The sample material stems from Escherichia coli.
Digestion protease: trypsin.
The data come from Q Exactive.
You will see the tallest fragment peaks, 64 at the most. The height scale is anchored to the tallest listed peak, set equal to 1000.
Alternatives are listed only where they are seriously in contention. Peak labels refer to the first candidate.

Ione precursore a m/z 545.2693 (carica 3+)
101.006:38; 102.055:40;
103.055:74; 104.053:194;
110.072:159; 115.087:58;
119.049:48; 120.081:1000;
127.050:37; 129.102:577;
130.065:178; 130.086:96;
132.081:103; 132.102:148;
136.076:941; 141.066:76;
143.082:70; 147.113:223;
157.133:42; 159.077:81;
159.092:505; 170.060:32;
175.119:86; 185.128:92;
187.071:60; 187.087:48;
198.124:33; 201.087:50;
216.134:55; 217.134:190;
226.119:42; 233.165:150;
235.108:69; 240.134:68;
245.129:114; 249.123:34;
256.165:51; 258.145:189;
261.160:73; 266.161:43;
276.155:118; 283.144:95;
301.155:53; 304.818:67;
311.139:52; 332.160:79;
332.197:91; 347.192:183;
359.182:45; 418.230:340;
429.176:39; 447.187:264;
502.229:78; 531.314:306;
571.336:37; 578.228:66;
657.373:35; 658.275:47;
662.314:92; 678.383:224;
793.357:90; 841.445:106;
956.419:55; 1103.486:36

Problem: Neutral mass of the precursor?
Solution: By the relation M = (m/z − 1.00728) × 3, M is 1632.786 Da.

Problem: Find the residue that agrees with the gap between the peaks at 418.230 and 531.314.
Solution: gap=113.084; residue=leucine or isoleucine (L/I); residue mass=113.084

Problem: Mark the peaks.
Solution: 147.11: y1, 276.16: y2, 347.19: y3, 418.23: y4, 531.31: y5, 266.16: y5^2, 678.38: y6, 841.45: y7, 216.13: b2, 662.31: b6, 793.36: b7, 956.42: b8, 1103.49: b9, 129.10: y1-H2O, 130.09: y1-NH3, 258.15: y2-H2O, 198.12: b2-H2O, 115.09: internal AA-CO, 143.08: internal AA, 157.13: internal LA-CO, 185.13: internal LA, 201.09: internal AE, 217.13: internal PF-CO, 233.17: internal FL-CO, 235.11: internal FS, 245.13: internal PF, 256.17: internal LAA, 261.16: internal FL, 283.14: internal YF-CO, 311.14: internal YF, 332.16: internal PFS, 332.20: internal FLA, 447.19: internal PFSD, 578.23: internal PFSDM, 102.06: immonium E, 104.05: immonium M, 120.08: immonium F, 136.08: immonium Y

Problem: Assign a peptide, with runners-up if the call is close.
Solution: SKPFSDMYFLAAEK
Certainty: 0.99

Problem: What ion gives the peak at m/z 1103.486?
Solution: Identity of m/z 1103.486: b9 - the first 9 residues (SKPFSDMYF), charge 1+.